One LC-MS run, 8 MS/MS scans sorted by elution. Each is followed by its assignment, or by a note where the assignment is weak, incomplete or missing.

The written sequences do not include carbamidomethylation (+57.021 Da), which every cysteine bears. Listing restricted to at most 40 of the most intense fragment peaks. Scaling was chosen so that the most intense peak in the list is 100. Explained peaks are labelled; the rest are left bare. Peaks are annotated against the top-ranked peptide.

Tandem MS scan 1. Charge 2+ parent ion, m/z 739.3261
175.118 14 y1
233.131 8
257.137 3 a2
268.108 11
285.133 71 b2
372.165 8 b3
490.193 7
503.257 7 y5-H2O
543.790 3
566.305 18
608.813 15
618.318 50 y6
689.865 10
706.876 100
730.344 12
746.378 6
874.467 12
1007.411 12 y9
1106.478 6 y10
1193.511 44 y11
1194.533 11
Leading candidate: FHSVCNDPSTASR [probable, 90%]
Error: -2.7 ppm
Share of listed intensity explained: 50%

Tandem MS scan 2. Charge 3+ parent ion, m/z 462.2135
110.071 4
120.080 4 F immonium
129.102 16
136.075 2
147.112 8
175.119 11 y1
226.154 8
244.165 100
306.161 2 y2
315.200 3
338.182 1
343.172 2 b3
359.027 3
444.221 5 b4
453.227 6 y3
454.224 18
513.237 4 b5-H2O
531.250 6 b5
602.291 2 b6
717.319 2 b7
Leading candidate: RADTSADNTFMR [secure, 99%]
Error: -1.0 ppm
Share of listed intensity explained: 21%

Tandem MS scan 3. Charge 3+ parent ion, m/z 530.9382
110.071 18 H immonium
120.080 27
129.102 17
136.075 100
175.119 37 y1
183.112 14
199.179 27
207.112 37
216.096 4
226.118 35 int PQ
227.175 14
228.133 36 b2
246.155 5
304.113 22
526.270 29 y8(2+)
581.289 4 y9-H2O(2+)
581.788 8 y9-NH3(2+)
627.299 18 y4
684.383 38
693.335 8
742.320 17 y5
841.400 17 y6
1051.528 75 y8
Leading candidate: LNSPQPLVDWHER [secure, 99%]
Error: -1.4 ppm
Share of listed intensity explained: 49%

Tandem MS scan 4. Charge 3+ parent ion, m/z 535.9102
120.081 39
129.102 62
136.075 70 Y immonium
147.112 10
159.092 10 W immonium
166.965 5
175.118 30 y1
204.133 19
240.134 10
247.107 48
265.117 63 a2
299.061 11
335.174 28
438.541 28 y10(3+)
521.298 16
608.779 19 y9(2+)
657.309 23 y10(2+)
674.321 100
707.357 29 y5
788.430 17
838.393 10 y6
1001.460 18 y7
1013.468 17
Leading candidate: EYPSQYMWSMKR [secure, 99%]
Error: -1.7 ppm
Share of listed intensity explained: 44%

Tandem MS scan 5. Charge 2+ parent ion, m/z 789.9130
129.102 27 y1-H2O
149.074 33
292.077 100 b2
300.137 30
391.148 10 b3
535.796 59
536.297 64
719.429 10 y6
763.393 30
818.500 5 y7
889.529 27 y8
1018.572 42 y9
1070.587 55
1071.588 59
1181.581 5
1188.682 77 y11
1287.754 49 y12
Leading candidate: MCVGLEAVTETLKK [probable, 90%]
Error: -2.7 ppm
Share of listed intensity explained: 51%

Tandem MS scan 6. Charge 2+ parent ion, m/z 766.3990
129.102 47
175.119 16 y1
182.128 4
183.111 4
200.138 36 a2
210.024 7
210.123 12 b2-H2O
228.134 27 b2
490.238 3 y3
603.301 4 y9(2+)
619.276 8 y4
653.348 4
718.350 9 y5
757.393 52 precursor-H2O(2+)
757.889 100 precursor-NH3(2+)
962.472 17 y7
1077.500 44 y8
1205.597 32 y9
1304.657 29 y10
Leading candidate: QVVKDMLVEWER [secure, 99%]
Error: -2.0 ppm
Share of listed intensity explained: 86%

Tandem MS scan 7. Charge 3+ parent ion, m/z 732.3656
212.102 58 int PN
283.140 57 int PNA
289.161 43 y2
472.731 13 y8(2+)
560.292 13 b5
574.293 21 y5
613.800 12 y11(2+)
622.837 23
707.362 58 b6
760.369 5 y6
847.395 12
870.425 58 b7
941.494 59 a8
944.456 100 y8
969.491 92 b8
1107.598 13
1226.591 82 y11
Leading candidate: RFGAQFYVPNAPSWGLDNR [secure, 99%]
Error: +1.9 ppm
Share of listed intensity explained: 93%

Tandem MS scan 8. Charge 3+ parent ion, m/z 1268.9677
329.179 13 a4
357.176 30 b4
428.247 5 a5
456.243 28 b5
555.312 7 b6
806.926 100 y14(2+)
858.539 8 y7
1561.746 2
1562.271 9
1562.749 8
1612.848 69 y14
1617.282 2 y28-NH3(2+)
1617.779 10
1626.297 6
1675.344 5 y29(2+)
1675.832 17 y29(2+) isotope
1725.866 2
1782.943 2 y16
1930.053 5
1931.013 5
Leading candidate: AADVVVQCLENEGVEYVFGIPGEENLDLLESLRK [uncertain, 60%]

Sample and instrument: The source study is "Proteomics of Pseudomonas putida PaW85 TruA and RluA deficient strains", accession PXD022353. The sample derives from Pseudomonas putida KT2440. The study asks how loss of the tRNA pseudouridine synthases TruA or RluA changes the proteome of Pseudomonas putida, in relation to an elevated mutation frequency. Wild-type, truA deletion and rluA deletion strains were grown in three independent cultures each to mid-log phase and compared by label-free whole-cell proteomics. Conditions of this sample: strain: PaW85 (KT2440 isogenic); material: whole cells; genotype: rluA deletion; medium: M9 glucose + casamino acids; time: mid-log phase. Enzyme used for proteolysis: trypsin. Instrument used: LTQ Orbitrap XL.